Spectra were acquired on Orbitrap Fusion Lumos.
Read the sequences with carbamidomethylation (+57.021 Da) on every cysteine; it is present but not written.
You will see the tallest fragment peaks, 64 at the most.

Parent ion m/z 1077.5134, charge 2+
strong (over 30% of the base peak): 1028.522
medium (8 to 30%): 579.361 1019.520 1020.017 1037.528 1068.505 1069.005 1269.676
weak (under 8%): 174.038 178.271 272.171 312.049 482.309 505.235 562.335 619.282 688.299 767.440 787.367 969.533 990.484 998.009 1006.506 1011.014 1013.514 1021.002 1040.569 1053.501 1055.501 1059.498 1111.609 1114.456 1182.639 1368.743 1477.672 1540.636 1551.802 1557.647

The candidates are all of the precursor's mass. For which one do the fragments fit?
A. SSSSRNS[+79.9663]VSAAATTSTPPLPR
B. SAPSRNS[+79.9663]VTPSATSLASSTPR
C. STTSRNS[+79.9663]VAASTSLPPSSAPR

SSSSRNS[+79.9663]VSAAATTSTPPLPR, candidate A. b and y ions that find a matching peak: 13 for A, 2 for B and 2 for C.

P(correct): 98%
Peak labels: parent-H3PO4^2 1028.522, parent-NH3^2 1069.005, parent-H2O^2 1068.505, y5 579.361, y13 1269.676, b8-H3PO4 787.367, b7-H3PO4 688.299, y14 1368.743, y2 272.171, y11 1111.609, y12 1182.639, b5 505.235, y5-NH3 562.335, b16-H2O 1557.647, y9 969.533, y7 767.440, b11 1114.456, y10 1040.569, b16-H3PO4 1477.672, y16-H3PO4 1551.802, b6 619.282, y4 482.309